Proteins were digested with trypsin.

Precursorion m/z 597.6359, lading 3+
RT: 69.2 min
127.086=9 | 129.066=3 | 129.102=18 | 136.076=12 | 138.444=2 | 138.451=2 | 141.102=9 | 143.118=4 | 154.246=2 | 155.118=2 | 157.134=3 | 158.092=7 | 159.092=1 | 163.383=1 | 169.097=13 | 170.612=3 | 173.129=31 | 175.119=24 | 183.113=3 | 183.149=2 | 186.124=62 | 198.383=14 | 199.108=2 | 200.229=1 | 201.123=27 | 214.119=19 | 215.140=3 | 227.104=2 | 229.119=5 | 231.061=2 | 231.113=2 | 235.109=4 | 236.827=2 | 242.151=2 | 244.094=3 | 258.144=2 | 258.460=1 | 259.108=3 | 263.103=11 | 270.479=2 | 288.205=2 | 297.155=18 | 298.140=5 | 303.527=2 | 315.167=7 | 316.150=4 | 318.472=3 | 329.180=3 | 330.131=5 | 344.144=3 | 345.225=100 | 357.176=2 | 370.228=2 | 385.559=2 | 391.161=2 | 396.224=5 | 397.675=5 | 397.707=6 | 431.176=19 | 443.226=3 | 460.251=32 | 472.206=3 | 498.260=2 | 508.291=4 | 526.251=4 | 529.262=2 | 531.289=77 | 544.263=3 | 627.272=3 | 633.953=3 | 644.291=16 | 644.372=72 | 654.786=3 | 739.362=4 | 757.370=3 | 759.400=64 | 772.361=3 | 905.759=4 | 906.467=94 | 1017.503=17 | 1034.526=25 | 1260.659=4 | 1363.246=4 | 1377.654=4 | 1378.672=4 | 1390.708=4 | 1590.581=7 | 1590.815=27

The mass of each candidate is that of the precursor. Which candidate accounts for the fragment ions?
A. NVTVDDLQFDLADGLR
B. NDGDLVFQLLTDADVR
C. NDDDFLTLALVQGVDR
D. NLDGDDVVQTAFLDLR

A
Tally of matched b and y ions: 15 for A, 2 for B, 1 for C and 2 for D.

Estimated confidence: 99%
Labelled peaks:
175.119 y1
288.205 y2
345.225 y3
460.251 y4
531.289 y5
644.372 y6
759.400 y7
906.467 y8
1034.526 y9
1377.654 y12
214.119 b2
315.167 b3
529.262 b5
644.291 b6
757.370 b7
158.092 y1-NH3
443.226 y4-NH3
1017.503 y9-NH3
297.155 b3-H2O
298.140 b3-NH3
396.224 b4-H2O
739.362 b7-H2O
186.124 a2
173.129 VT-CO internal
183.113 VT-H2O internal
201.123 VT internal
229.119 DL internal
231.061 DD internal
235.109 FD-CO internal
242.151 LQ internal
244.094 ADG internal
263.103 FD internal
316.150 TVD internal
330.131 VDD internal
344.144 DDL internal
357.176 DLQ internal
391.161 QFD internal
431.176 TVDD internal
472.206 DDLQ internal